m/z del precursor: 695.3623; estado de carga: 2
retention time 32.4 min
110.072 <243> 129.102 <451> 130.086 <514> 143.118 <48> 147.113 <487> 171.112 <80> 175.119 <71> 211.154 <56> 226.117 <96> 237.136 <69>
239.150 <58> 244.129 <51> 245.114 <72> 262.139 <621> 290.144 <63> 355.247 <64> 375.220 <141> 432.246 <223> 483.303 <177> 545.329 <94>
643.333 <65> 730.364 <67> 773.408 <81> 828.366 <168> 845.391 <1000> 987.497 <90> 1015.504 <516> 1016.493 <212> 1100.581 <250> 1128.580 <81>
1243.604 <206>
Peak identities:
y1: 147.113
y2: 262.139
y3: 375.220
y4: 432.246
y5: 545.329
b3: 355.247
b4: 483.303
b5: 643.333
b6: 730.364
b7: 845.391
b9: 1015.504
b10: 1128.580
b11: 1243.604
y1-H2O: 129.102
y1-NH3: 130.086
y2-H2O: 244.129
y2-NH3: 245.114
b2-NH3: 239.150
b7-NH3: 828.366
a9: 987.497
a10: 1100.581
internal LG-CO: 143.118
internal LG: 171.112
Candidate peptides:
* RVVQC[+57.0215]SDLGLDK, high
Mods: carbamidomethylation on C5
Calculated monoisotopic mass: 1388.7082 Da
Share of listed intensity explained: 86%
Bond coverage: 9 of 11
Protein match: Decorin (DCN, P07585)
Position in protein: 63-74
Taxon: Homo sapiens
Stretches of unproven order: R1-V3

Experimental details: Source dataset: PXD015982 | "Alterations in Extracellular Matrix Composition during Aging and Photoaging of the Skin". The sample under study is from Homo sapiens. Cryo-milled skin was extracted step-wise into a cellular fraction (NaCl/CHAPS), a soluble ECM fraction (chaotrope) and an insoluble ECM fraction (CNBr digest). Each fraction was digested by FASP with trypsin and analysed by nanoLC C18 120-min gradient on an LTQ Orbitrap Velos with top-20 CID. Conditions of this sample: material: skin, forearm (sun-exposed); extract: cellular fraction (NaCl/CHAPS). The proteins were cleaved with trypsin. The experiment used LTQ Orbitrap Velos as its mass spectrometer.